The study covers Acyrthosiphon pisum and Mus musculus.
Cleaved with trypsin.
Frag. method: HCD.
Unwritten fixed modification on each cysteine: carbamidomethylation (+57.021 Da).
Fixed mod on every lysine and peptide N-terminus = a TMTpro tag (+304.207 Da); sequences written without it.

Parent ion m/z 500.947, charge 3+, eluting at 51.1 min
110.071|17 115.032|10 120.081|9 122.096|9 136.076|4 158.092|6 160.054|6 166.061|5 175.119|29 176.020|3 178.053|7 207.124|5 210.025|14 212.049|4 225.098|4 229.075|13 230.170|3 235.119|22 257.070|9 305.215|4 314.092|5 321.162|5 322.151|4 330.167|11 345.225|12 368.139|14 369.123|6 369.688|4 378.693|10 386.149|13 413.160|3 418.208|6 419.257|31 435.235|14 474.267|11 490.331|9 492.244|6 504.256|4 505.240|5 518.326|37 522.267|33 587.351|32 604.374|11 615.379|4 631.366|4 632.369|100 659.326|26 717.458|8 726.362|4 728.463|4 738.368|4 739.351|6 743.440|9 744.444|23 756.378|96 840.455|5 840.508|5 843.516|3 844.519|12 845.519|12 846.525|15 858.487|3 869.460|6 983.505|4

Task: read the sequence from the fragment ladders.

A precursor at m/z 500.947 with charge 3+ means a neutral mass of 1499.819 Da.

y ladder as read from the C-terminus, with water plus a proton (19.018) as the base:
y1 175.119: +156.101 = R
y3 435.235: +260.116 = tentatively L/I + M(+15.99), or P + Y, order unknown
y4 522.267: +87.032 = S
y5 659.326: +137.059 = H
y6 756.378: +97.052 = P
y7 869.460: +113.082 = L/I
y8 983.505: +114.045 = N
Subtract the last y ion from the whole peptide (MH+): 517.32 = tentatively G + R, or N + V, after taking off the terminal +304.21, order unknown

The b ions, taken from the N-terminus, build up from a proton (1.007):
b ion 419.257: +418.250 = possibly N, or G + G, after taking off the terminal +304.21
b ion 518.326: +99.069 = V
b ion 632.369: +114.043 = N

Partial sequence: [418.250 Da]VNLPHS[260.116 Da]R. Leu and Ile weigh the same, so both are written L.

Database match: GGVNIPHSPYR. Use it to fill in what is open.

Gap 418.250 -> (tmtpro)-GG (418.250)
Gap 260.116 -> PY (260.116)
Whole peptide: calculated 1499.817 Da, measured 1499.819.

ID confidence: 99%
Marked peaks: H immonium = 110.071, Y immonium = 136.076, y1-NH3 = 158.092, y1 = 175.119, int PH-CO = 207.124, int HS = 225.098, int PH = 235.119, tag ion = 305.215, int PHS = 322.151, y5^2 = 330.167, y6-H2O^2 = 369.688, y6^2 = 378.693, y3-NH3 = 418.208, b2 = 419.257, y3 = 435.235, a3 = 490.331, y4-H2O = 504.256, y4-NH3 = 505.240, b3 = 518.326, y4 = 522.267, a4 = 604.374, b4 = 632.369, y5 = 659.326, y6-H2O = 738.368, y6-NH3 = 739.351, y6 = 756.378, y7 = 869.460, y8 = 983.505